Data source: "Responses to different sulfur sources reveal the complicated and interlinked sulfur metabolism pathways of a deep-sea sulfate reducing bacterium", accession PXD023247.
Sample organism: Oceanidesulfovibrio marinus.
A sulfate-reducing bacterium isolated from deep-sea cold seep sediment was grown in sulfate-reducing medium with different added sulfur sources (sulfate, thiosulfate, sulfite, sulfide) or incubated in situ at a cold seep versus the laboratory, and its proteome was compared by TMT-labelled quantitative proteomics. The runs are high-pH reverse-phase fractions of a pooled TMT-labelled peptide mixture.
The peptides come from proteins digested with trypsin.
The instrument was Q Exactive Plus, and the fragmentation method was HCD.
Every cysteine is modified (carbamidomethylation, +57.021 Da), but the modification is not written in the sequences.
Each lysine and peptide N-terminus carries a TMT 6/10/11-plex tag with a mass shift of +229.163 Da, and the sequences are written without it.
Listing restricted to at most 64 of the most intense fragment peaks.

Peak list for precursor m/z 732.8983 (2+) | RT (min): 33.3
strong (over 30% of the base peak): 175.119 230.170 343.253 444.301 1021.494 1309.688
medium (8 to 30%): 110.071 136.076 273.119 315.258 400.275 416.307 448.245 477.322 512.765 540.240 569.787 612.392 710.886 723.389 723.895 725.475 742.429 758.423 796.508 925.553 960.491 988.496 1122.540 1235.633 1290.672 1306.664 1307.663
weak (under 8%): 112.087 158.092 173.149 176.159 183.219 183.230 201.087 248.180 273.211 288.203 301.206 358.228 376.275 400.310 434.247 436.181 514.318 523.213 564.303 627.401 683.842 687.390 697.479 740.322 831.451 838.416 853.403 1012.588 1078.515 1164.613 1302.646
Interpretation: LTPAIAESYDR
Confidence: 0.99
Competing matches: none in contention
Mods: only the fixed ones; Molecular formula: C62[13C]4H106N15[15N]O21; Calculated monoisotopic mass: 1463.7823 Da; Precursor error: -0.2 ppm; Matched intensity: 61%; Backbone bonds with an ion: 8 of 10; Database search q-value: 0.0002; Protein: Phosphoesterase (DQK91_03135, A0A6P1ZMM7); Protein positions: 79-89; Species: Oceanidesulfovibrio marinus
Peak labels: 175.119 (y1), 230.170 (cleaved tag), 343.253 (b1), 1021.494 (y9), 444.301 (b2), 1122.540 (y10), 540.240 (y4), 315.258 (a1), 725.475 (b5), 723.895 (p-H2O++), 1290.672 (b10), 925.553 (b7), 612.392 (b4), 273.119 (y2-NH3), 136.076 (immonium Y), 796.508 (b6), 416.307 (a2), 1012.588 (b8), 740.322 (y6), 158.092 (y1-NH3), 436.181 (y3-NH3), 201.087 (AE internal), 853.403 (y7), 523.213 (y4-NH3), 697.479 (a5), 112.087 (immonium R-NH3)